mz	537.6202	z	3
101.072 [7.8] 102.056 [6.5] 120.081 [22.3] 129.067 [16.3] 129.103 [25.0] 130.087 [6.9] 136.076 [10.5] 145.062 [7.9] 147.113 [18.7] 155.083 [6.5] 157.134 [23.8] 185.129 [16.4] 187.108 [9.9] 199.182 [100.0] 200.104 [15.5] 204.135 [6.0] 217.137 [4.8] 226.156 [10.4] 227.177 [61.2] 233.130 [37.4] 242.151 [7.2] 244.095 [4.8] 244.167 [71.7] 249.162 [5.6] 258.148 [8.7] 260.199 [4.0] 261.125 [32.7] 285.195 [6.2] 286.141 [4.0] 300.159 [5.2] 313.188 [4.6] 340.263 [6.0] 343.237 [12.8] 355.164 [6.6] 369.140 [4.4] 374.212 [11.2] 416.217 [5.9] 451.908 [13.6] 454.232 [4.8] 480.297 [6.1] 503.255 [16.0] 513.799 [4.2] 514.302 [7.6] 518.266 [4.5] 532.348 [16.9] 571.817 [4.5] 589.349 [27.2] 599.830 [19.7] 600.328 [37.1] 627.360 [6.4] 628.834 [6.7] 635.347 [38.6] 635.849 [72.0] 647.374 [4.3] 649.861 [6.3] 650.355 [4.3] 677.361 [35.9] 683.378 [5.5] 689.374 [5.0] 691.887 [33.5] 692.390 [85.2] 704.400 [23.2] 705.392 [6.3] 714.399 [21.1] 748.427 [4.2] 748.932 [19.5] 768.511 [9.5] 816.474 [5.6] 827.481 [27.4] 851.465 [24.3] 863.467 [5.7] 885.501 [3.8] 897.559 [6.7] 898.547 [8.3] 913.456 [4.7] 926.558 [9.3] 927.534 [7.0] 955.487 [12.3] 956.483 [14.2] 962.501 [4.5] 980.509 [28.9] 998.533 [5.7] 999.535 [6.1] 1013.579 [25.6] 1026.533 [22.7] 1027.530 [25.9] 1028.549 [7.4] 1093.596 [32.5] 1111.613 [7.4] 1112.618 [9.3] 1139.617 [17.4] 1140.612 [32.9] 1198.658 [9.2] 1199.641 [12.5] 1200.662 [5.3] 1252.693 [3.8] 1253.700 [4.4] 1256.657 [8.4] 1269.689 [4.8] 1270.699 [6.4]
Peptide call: SGLPYLEFGDSGKLK
Confidence: 99%
Mods: none; Chemical formula: C74H115N17O23; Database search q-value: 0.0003; Protein: Probable periplasmic serine endoprotease DegP-like (C3Y92_07075, A0A4P6HKI1); Measured neutral mass: 1609.839 Da; Order taken from the database: S1-G2, S11-K13
Peak labels: E immonium = 102.056, F immonium = 120.081, y(1)-H2O = 129.103, y(1)-NH3 = 130.087, Y immonium = 136.076, b(2) = 145.062, y(1) = 147.113, b(3) = 258.148, y(2) = 260.199, y(12)^3 = 451.908, b(5) = 518.266, y(5) = 532.348, y(11)^2 = 628.834, y(6) = 647.374, y(12)^2 = 677.361, y(7) = 704.400, y(8) = 851.465, y(9)-H2O = 962.501, y(9) = 980.509, y(10) = 1093.596, y(11) = 1256.657
Probably mixed in: LLLAGDEEALRALPK (3+, m/z 536.99): b(2) = 227.177, y(2) = 244.167, b(3) = 340.263, y(7) = 768.511, y(8) = 897.559, y(11) = 1198.658, b(12) = 1252.693, y(12) = 1269.689

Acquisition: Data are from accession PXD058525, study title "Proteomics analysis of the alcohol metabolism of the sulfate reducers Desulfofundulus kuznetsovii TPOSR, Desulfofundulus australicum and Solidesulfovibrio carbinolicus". Sample conditions: material: cells; genotype: wild type; treatment: electron donor: methanol; dose: 20 mM; medium: sulfate basal medium with cobalt and vitamin B12; time: mid-exponential phase. Peptides were generated by digestion with trypsin. Measured on Orbitrap Exploris 480 (HCD).